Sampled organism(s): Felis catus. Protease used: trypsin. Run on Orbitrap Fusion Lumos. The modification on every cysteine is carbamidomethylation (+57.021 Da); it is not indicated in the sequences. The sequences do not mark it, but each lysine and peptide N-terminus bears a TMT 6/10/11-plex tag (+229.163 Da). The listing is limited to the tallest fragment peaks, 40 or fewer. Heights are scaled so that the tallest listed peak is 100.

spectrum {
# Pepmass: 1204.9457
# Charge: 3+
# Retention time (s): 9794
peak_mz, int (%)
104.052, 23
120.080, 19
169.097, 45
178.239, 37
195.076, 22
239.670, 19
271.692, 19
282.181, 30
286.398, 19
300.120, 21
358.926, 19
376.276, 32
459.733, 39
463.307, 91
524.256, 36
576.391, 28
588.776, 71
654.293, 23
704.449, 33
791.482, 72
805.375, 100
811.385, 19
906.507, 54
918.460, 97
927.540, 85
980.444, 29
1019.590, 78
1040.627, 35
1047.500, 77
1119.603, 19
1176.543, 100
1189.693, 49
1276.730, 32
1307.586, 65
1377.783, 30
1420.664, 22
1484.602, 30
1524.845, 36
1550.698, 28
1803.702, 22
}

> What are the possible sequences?
TTDEELEEMLESGNPAIFTSGIIDSQISK
Chance of being right: 99%
Could also be: none in contention

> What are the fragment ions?
104.052 (imm. M); 120.080 (imm. F); 169.097 (int PA); 282.181 (int PAI); 376.276 (y1); 463.307 (y2); 576.391 (y3); 704.449 (y4); 791.482 (y5); 805.375 (b5); 906.507 (y6); 918.460 (b6); 1019.590 (y7); 1047.500 (b7); 1176.543 (b8); 1189.693 (y9); 1276.730 (y10); 1307.586 (b9); 1377.783 (y11); 1420.664 (b10); 1524.845 (y12)

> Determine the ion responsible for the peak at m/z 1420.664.
That's b10 at m/z 1420.664, in other words the first 10 residues (TTDEELEEML), charge 1+.

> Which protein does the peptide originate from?
t-SNARE coiled-coil homology domain-containing protein (STX3, A0ABI8AQ71), residues 160 to 188.

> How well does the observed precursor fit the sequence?
The m/z should be 1204.9463 in theory, so the error is -0.5 ppm.

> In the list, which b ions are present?
b5, b6, b7, b8, b9 and b10.